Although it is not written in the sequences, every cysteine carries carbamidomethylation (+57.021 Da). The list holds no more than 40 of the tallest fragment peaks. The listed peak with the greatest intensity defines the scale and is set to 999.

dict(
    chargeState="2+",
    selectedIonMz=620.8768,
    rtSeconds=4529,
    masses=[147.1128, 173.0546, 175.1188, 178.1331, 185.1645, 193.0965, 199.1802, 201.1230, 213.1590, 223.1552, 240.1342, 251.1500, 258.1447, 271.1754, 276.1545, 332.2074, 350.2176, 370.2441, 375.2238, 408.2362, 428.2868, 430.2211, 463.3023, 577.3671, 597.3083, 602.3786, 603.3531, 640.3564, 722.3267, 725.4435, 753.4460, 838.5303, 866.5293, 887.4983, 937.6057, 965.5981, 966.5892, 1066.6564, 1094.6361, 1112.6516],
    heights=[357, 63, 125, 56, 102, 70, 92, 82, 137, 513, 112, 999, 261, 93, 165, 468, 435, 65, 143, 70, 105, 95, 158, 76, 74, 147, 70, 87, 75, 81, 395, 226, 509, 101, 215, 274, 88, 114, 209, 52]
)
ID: ICRPLLIVEK
Reliability: firm, 99%
Elemental formula: C56H101N15O14S
Calculated monoisotopic mass: 1239.7373 Da
Interpreted peaks: y1 = 147.1128; y2 = 276.1545; y3 = 375.2238; b3 = 430.2211; b5 = 640.3564; b6 = 753.4460; b7 = 866.5293; b8 = 965.5981; b9 = 1094.6361; y2-H2O = 258.1447; a7 = 838.5303; a8 = 937.6057

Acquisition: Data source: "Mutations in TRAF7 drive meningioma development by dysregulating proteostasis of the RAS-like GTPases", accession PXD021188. In terms of species, the sample is from Homo sapiens. Experimental condition: material: primary meningeal cells; extract: tryptic digest, total proteome. The protease used was trypsin. Instrument of acquisition: Q Exactive HF.